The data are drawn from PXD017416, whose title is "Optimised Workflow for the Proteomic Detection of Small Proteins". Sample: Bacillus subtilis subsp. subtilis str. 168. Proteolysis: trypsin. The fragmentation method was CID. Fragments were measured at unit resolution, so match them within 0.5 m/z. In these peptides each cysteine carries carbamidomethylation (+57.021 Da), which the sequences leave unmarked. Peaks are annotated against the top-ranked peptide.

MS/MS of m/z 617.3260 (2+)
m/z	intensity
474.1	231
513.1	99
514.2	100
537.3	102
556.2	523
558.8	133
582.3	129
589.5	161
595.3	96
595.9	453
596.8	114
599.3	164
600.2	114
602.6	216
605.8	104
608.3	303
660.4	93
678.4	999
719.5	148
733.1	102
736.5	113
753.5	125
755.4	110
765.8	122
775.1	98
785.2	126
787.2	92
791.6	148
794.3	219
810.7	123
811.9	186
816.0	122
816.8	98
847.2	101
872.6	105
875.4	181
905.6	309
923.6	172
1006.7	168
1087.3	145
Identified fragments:
y4 474.1
y6 678.4
y7 791.6
b5 556.2
b8 875.4
b10 1087.3
b6-18 595.3
prec-18^2+ 608.3
Sequence: [+43.0058]-NGIDIGFDLVK
Est. probability: 85%
Close rivals: none in contention
Modified residues: carbamylation on the N-terminus
Calculated monoisotopic mass: 1232.6401 Da
Precursor error: -2.2 ppm
Backbone bonds with an ion: 5 of 10
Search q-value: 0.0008
Species: Bacillus subtilis
Precursor neutral mass: 1232.637 Da
Order taken from the database: N1-D4, G6-F7, L9-V10